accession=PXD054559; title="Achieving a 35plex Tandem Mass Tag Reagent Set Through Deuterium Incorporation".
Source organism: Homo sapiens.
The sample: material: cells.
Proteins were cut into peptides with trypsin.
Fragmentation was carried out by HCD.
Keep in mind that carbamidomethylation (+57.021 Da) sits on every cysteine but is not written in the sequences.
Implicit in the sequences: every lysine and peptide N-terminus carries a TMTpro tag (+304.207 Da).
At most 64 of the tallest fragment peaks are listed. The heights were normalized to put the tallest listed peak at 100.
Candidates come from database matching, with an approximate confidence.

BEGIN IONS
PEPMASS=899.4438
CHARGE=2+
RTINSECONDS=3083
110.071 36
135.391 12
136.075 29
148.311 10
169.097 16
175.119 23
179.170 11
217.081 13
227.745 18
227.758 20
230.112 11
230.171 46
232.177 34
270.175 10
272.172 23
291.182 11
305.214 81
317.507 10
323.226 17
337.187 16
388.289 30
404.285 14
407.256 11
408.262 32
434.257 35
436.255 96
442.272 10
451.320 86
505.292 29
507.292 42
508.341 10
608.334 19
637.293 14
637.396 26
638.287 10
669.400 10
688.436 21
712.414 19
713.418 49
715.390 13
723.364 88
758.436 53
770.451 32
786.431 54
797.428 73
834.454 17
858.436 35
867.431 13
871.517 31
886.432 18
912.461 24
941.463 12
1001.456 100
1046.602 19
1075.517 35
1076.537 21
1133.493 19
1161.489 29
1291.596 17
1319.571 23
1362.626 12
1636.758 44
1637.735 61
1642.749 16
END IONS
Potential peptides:
1. MATDYDCWK | 0.99
PTMs: only the fixed ones | Chemical formula: C67[13C]14H122N14[15N]4O23S2 | Calculated mass: 1796.8723 Da | Mass error: +0.4 ppm | Bond coverage: 8 of 8 | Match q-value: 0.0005 | Protein: S-methyl-5'-thioadenosine phosphorylase (MTAP, Q13126) | Position in protein: 217-225 | Protein's organism: Homo sapiens | Measured neutral mass: 1796.873 Da | Termini: one end was not made by the enzyme
Fragment ions:
136.08,immonium Y
305.21,intact tag
408.26,a1
436.26,b1
451.32,y1
507.29,b2
608.33,b3
637.29,y7-H2O++
637.40,y2
723.36,b4
797.43,y3
858.44,a5
886.43,b5
912.46,y4
1001.46,b6
1075.52,y5
1133.49,a7
1161.49,b7
1291.60,y7
1362.63,y8